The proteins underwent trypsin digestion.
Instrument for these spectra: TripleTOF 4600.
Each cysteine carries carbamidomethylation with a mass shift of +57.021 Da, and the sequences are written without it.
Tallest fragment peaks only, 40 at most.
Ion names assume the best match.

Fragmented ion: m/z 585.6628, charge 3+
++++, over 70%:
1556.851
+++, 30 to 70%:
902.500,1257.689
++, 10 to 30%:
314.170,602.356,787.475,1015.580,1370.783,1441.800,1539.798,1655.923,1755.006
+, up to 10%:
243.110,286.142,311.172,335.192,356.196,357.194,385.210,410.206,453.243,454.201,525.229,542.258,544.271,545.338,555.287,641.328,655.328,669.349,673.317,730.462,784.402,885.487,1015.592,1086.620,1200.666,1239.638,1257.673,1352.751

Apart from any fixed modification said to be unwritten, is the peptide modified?
No, none to report.

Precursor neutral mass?
Result 1753.967 Da; calc: (m/z − 1.00728) × 3.

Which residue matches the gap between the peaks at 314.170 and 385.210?
For a gap of 71.040, the match is alanine (A), with residue mass 71.037.

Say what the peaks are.
335.192 [y3]; 545.338 [y5]; 602.356 [y6]; 730.462 [y7]; 787.475 [y8]; 902.500 [y9]; 1015.580 [y10]; 1086.620 [y11]; 1200.666 [y12]; 1257.673 [y13]; 1370.783 [y14]; 1441.800 [y15]; 1556.851 [y16]; 1655.923 [y17]; 314.170 [b3]; 385.210 [b4]; 669.349 [b7]; 885.487 [y9-NH3]; 1352.751 [y14-H2O]; 1539.798 [y16-NH3]; 243.110 [int(GNA)]; 286.142 [int(VDA)]; 356.196 [int(ALGN)]

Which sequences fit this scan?
* VVDALGNAIDGKGPLTSK | very strong, 99%